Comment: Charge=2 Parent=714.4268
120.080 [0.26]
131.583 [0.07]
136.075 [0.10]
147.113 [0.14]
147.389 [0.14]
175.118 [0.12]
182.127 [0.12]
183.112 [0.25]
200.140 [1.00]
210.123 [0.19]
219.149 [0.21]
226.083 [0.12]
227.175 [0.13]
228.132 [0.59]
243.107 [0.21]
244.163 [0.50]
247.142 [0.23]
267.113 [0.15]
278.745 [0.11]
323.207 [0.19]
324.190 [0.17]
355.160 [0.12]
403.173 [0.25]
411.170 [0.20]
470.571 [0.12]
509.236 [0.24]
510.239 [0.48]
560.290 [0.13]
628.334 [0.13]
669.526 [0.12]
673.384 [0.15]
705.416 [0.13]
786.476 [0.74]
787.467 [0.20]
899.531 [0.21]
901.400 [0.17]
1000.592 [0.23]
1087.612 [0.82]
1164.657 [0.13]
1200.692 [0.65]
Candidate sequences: {"QVLSTIIINTTPK": 0.99}
Modifications: none
Molecular formula: C64H114N16O20
Calculated mass: 1426.8395 Da
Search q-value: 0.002
Protein's organism: Trichoplusia ni
Order not fixed by the main ion series: Q1-V2, T5-I6, N9-T11
What each peak is: 147.113 is y1, 244.163 is y2, 560.290 is y5, 673.384 is y6, 786.476 is y7, 1000.592 is y9, 1087.612 is y10, 1200.692 is y11, 228.132 is b2, 210.123 is b2-H2O, 323.207 is b3-H2O, 324.190 is b3-NH3, 200.140 is a2, 705.416 is parent-H2O++

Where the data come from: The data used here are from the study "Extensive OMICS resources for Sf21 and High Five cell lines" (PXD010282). Species in the dataset: Spodoptera frugiperda and Trichoplusia ni. Enzyme: trypsin. Multiply charged fragments may be listed at their singly charged m/z, since the data were charge-deconvoluted.